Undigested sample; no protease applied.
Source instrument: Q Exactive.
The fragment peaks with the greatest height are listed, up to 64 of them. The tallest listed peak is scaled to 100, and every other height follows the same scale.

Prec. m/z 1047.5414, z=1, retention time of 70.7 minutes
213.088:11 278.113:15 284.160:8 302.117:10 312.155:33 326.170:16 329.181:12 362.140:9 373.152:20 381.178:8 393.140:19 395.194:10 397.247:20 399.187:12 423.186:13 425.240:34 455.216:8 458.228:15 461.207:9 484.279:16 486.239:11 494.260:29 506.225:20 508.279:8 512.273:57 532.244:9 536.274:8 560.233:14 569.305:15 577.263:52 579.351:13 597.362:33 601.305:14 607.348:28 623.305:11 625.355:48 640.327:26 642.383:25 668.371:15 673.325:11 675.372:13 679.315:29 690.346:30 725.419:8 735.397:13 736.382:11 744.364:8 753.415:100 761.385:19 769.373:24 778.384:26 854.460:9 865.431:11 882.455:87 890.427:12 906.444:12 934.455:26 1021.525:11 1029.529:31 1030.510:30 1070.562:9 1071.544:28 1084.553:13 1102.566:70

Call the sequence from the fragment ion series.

The precursor ion (m/z 1047.5414, charge 1+) has a neutral mass of 1046.534 Da.

The y series goes from the C-terminus, and its starting value is water plus a proton (19.018):
y? 423.186: +404.168 = a gap of unknown composition
y? 536.274: +113.088 = L/I
y? 623.305: +87.031 = S
y? 934.455: +311.150 = a gap of unknown composition
Spacing between the final y ion and MH+: 113.09 = L/I

Here is the b series, read from the N-terminus and starting from a proton (1.007):
b? 326.170: +325.163 = a gap of unknown composition
b? 425.240: +99.070 = V
b? 512.273: +87.033 = S
b? 625.355: +113.082 = L/I
b? 753.415: +128.060 = Q
b? 882.455: +129.040 = E
Spacing between the final b ion and MH+ minus water: 147.08 = F

Between the cleavages of b 326.170 and y 934.455, by the precursor mass: 212.08 = a mass that would fit D + P

Partial sequence: L{212.08}VSLQEF. L stands for leucine or isoleucine, which have the same mass.

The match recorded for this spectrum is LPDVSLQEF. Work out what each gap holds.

212.08: PD, 212.080 by calculation
The peptide's calculated mass is 1046.528 Da.

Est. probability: 0.99
Peak identities: {"y3+": 423.186, "y4+": 536.274, "y5+": 623.305, "y8+": 934.455, "b3+": 326.170, "b4+": 425.240, "b5+": 512.273, "b6+": 625.355, "b7+": 753.415, "b8+": 882.455, "b5-H2O+": 494.260, "b6-H2O+": 607.348, "b7-H2O+": 735.397, "b7-NH3+": 736.382, "b8-NH3+": 865.431, "a4+": 397.247, "a5+": 484.279, "a6+": 597.362, "a7+": 725.419, "a8+": 854.460, "precursor-H2O+": 1029.529, "precursor-NH3+": 1030.510, "int. PD": 213.088, "int. PDV": 312.155, "int. SLQ": 329.181, "int. PDVS": 399.187, "int. SLQE": 458.228, "int. PDVSLQ": 640.327}